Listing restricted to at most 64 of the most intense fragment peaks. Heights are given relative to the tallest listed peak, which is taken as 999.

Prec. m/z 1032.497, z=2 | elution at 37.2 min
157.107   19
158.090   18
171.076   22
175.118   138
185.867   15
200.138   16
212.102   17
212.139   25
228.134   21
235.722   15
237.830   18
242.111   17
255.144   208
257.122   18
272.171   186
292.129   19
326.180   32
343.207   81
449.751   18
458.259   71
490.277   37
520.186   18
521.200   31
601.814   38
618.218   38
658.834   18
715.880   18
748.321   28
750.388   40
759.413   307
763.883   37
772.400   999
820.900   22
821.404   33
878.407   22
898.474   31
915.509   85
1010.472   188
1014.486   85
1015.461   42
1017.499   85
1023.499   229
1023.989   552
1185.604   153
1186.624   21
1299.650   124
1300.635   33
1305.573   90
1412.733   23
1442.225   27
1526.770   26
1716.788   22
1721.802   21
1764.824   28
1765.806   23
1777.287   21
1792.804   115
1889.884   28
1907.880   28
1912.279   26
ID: SGFNDNLNGTERPATFAPR
Certainty: 99%
Monoisotopic mass: 2062.9821 Da | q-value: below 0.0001 | Precursor neutral mass: 2062.979 Da
Marked peaks: 175.118: y1+, 272.171: y2+, 343.207: y3+, 490.277: y4+, 759.413: y7+, 915.509: y8+, 601.814: y11++, 658.834: y12++, 772.400: y14++, 292.129: b3+, 521.200: b5+, 748.321: b7+, 1305.573: b12+, 1721.802: b16+, 1792.804: b17+, 1889.884: b18+, 157.107: y1-H2O+, 158.090: y1-NH3+, 255.144: y2-NH3+, 326.180: y3-NH3+, 898.474: y8-NH3+, 1185.604: y11-NH3+, 1299.650: y12-NH3+, 1412.733: y13-NH3+, 1526.770: y14-NH3+, 763.883: y14-NH3++, 820.900: y15-H2O++, 821.404: y15-NH3++, 878.407: y16-NH3++, 618.218: b6-NH3+, 1764.824: a17+, 1023.499: parent-H2O++, 1023.989: parent-NH3++, 200.138: int(NL-CO), 228.134: int(NL)

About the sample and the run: The sample under study is from Phaeodactylum tricornutum. Sample details: material: cells. Protease used: trypsin. Measurements were performed with Q Exactive Plus as the instrument.